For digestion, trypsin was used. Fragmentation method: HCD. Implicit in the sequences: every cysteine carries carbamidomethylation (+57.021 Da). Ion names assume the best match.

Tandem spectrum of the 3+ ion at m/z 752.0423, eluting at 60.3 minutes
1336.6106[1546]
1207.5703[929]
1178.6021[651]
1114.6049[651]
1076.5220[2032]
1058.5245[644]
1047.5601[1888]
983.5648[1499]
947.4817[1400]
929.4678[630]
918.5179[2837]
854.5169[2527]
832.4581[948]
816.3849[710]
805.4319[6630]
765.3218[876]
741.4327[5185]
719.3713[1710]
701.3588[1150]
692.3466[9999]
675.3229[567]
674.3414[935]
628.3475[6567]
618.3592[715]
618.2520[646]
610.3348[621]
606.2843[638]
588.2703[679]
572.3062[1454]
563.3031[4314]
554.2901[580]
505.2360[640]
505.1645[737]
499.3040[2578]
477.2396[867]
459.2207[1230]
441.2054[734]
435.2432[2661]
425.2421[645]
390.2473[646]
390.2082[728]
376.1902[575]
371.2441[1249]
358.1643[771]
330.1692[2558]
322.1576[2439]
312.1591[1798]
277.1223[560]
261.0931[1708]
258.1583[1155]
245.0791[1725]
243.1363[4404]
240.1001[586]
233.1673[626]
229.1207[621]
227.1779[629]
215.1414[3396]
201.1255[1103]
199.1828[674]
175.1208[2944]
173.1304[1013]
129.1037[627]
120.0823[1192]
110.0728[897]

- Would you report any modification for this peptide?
  Yes, it bears oxidation on M17.

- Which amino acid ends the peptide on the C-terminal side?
  Arginine (R)

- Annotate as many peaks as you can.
  120.08 = immonium F, 173.13 = internal SL-CO, 175.12 = y1, 199.18 = internal LL-CO, 201.13 = internal SL, 215.14 = a2, 227.18 = internal LL, 229.12 = internal LD, 243.14 = b2, 245.08 = internal DE, 258.16 = y2-CH4SO, 261.09 = internal EM, 277.12 = internal EF, 312.16 = b3-H2O, 322.16 = y2, 330.17 = b3, 358.16 = internal LDE, 371.24 = y3-CH4SO, 376.19 = internal FLD, 390.21 = internal LEF, 425.24 = b4-H2O, 435.24 = y3, 477.24 = internal SLEF, 499.30 = y4-CH4SO, 505.16 = internal DEME, 505.24 = internal EFLD, 554.29 = b5-H2O, 563.30 = y4, 628.35 = y5-CH4SO, 674.34 = y5-H2O, 675.32 = y5-NH3, 692.35 = y5, 701.36 = b6-H2O, 719.37 = b6, 741.43 = y6-CH4SO, 805.43 = y6, 832.46 = b7, 854.52 = y7-CH4SO, 918.52 = y7, 929.47 = b8-H2O, 947.48 = b8, 983.56 = y8-CH4SO, 1047.56 = y8, 1058.52 = b9-H2O, 1076.52 = b9, 1114.60 = y9-CH4SO, 1178.60 = y9, 1207.57 = b10, 1336.61 = b11

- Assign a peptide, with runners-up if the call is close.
  IESLEFLDEMELLEQLM[+15.9949]R, probability 99%

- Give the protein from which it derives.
  Leucine carboxyl methyltransferase 1 (LCMT1, Q9UIC8), residues 296 to 313.